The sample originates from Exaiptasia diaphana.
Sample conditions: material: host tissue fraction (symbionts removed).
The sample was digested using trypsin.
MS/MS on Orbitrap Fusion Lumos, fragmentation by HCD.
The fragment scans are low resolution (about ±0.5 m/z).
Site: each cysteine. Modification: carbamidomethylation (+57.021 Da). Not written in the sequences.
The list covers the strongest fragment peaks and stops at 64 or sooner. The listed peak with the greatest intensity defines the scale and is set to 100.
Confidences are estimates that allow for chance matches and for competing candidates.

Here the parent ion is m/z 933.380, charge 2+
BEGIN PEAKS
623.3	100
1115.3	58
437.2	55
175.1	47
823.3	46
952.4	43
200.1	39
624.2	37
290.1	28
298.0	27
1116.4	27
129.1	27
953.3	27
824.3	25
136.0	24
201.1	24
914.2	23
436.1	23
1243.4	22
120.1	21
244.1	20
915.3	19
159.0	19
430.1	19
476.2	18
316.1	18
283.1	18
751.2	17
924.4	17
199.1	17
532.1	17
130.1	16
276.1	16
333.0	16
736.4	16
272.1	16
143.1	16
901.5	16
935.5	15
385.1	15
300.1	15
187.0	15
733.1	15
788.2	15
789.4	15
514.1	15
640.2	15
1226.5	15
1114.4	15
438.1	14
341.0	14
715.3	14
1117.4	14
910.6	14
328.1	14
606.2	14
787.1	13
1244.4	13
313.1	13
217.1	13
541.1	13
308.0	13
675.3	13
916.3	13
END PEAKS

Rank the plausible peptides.
[Acetyl]-GSECM[Oxidation]QYESIWFDR
Probability correct: 0.99

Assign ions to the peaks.
175.1 is y1, 290.1 is y2, 437.2 is y3, 623.3 is y4, 736.4 is y5, 823.3 is y6, 952.4 is y7, 1115.3 is y8, 187.0 is b2, 316.1 is b3, 476.2 is b4, 751.2 is b6, 914.2 is b7, 1243.4 is b10, 606.2 is y4-NH3, 1226.5 is y9-NH3, 298.0 is b3-H2O, 733.1 is b6-H2O, 924.4 is precursor-H2O²⁺, 120.1 is Imm-F, 136.0 is Imm-Y, 438.1 is y3 M+1, 624.2 is y4 M+1, 824.3 is y6 M+1, 953.3 is y7 M+1, 1116.4 is y8 M+1, 1244.4 is b10 M+1

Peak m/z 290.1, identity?
It is y2 at m/z 290.1: the last 2 residues (DR), charge 1+.